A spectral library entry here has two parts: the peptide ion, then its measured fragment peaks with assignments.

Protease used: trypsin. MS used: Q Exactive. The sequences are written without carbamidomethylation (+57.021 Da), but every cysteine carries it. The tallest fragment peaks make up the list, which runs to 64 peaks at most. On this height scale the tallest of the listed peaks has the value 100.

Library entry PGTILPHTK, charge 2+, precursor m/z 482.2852
70.066 <100> = immonium P; 235.119 <31> = int(PH); 155.082 <23> = b2; 866.509 <22> = y8; 159.092 <21>; 464.260 <18> = y4-18; 256.129 <16> = b3; 595.357 <16> = y5;
618.272 <15>; 385.219 <14> = y3; 248.161 <12> = y2; 848.499 <11> = y8-18; 507.242 <11>; 635.299 <10>; 115.087 <10>; 127.087 <8> = a2;
129.102 <8> = y1-18; 708.439 <8> = y6; 945.555 <8>; 475.230 <8>; 369.214 <8> = b4; 110.072 <8> = immonium H; 170.060 <7>; 336.167 <7> = int(PHT);
821.383 <7>; 809.488 <7> = y7; 341.219 <7> = a4; 351.203 <7> = b4-18; 323.208 <7>; 787.324 <6>; 367.209 <6> = y3-18; 392.215 <6>;
147.113 <6> = y1; 239.114 <5> = int(HT); 254.150 <4>; 577.344 <4> = y5-18; 84.082 <4> = immonium K-17; 143.082 <4>; 617.286 <4>; 86.097 <4> = immonium L/I;
207.124 <4> = int(PH-28); 187.144 <4> = int(TI-28); 454.302 <4>; 204.134 <3>; 230.150 <3> = y2-18; 130.086 <3> = y1-17; 187.087 <3>; 200.479 <3>;
166.061 <3>; 169.134 <3>; 305.182 <3>; 84.045 <2>; 579.348 <2> = b6; 736.290 <2>; 215.139 <2> = int(TI); 132.081 <2>;
100.982 <2>; 716.406 <2> = b7; 298.118 <2>; 354.177 <2>; 201.123 <2>; 182.958 <2>; 402.680 <2>; 561.339 <2> = b6-18
Probability: 0.98

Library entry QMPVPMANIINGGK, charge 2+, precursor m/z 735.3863
1014.542 <100> = y10; 1210.661 <30> = y12; 169.134 <26> = int(PV-28); 184.108 <23>; 167.082 <20>; 527.266 <20> = int(PMANI); 232.112 <16> = a2; 786.448 <15> = y8;
997.515 <13> = y10-17; 214.101 <13>; 242.096 <12> = b2-18; 917.490 <12> = y9; 414.181 <10> = int(PMAN); 488.284 <9> = y5; 787.439 <8>; 260.107 <8> = b2;
340.133 <8> = b3-17; 375.199 <7> = y4; 640.350 <7> = int(PMANII); 499.270 <7>; 357.159 <6> = b3; 261.156 <6> = y3; 136.076 <6>; 201.106 <6> = int(MP-28);
229.101 <6> = int(MP); 197.129 <5> = int(PV); 715.411 <5> = y7; 300.138 <5> = int(PMA); 755.375 <5>; 438.218 <5> = b4-18; 601.368 <4> = y6; 376.181 <4>;
153.102 <4>; 508.273 <4>; 723.386 <4>; 510.237 <3>; 299.171 <3> = int(ANI); 339.150 <3> = b3-18; 129.103 <3> = y1-18; 623.324 <3>;
207.113 <3>; 166.098 <2>; 1193.635 <2> = y12-17; 489.269 <2>; 1113.611 <2> = y11; 716.402 <2>; 602.359 <2>; 411.208 <2>;
410.224 <2>; 245.077 <2>; 737.366 <2>; 851.391 <2> = b8-18; 482.243 <2>; 243.080 <2> = b2-17; 350.135 <2>; 235.108 <2>;
215.086 <2>; 439.200 <1> = b4-17; 228.135 <1> = int(NI); 471.257 <1> = y5-17; 593.276 <1>; 147.113 <1> = y1; 891.532 <1>; 204.135 <1> = y2
Probability: 0.99

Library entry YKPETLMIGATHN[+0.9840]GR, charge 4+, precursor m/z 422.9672
713.334 <100> = y7; 484.229 <54> = y4; 232.141 <51> = y2; 136.076 <42> = immonium Y; 129.103 <41>; 585.276 <40> = y5; 347.168 <38> = y3; 217.137 <34>;
104.053 <28> = immonium M; 120.081 <26>; 655.293 <25>; 826.415 <25> = y8; 110.072 <20> = immonium H; 343.224 <18>; 227.103 <16> = int(PE); 310.140 <14>;
832.462 <14>; 207.113 <10>; 695.326 <9> = y7-18; 171.113 <9> = int(IG); 175.120 <7> = y1; 199.108 <7> = int(PE-28); 169.133 <7>; 329.157 <7> = y3-18;
101.070 <6> = int(GA-28); 343.201 <6>; 239.114 <6> = int(TH); 489.256 <5>; 301.160 <5>; 253.094 <5> = int(HN[+0.9840]); 102.056 <4> = immonium E; 130.086 <4>;
143.118 <4> = int(IG-28); 147.113 <4>; 187.145 <4> = int(TL-28); 438.234 <4>; 199.181 <3>; 656.308 <3> = y6; 200.140 <3>; 129.066 <3> = int(GA);
158.092 <3> = y1-17; 413.238 <3>; 119.049 <3>; 459.269 <3>; 441.234 <3> = int(PETL); 215.139 <3> = int(TL); 466.222 <3>; 619.309 <3> = b5;
567.248 <3>; 215.115 <3> = y2-17; 602.284 <2> = b5-17; 262.613 <2>; 302.154 <2> = int(MIG); 292.166 <2> = b2; 244.129 <2>; 572.353 <2>;
185.129 <2>; 735.411 <2>; 147.044 <2>; 227.176 <2>; 115.087 <2>; 213.086 <2>; 294.181 <2>; 597.324 <2>
Probability: 0.99

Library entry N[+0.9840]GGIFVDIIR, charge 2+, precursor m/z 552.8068
762.452 <100> = y6; 86.097 <42> = immonium L/I; 615.383 <30> = y5; 230.077 <28> = b3; 401.287 <21> = y3; 516.314 <16> = y4; 315.167 <13> = a4; 173.056 <10> = b2;
175.119 <10> = y1; 120.081 <9> = immonium F; 143.118 <9> = int(GI-28); 362.172 <7> = int(FVD); 297.156 <6>; 875.534 <4> = y7; 462.236 <4>; 932.553 <3> = y8;
185.165 <3>; 271.177 <3> = y2-17; 145.061 <3> = a2; 288.204 <3> = y2; 185.056 <3>; 859.481 <3>; 343.162 <2> = b4; 219.150 <2> = int(FV-28);
129.102 <2>; 84.081 <2>; 247.145 <2> = int(FV); 447.262 <2>; 212.067 <2> = b3-18; 136.076 <2>; 475.257 <2> = int(IFVD); 325.151 <1> = b4-18;
418.207 <1>; 110.072 <1>; 171.113 <1> = int(GI); 80.518 <1>; 217.135 <1>; 158.093 <1> = y1-17; 289.162 <1>; 201.124 <1>;
228.135 <1> = int(GGI); 213.160 <1>; 1046.957 <1>; 80.515 <1>
Probability: 0.98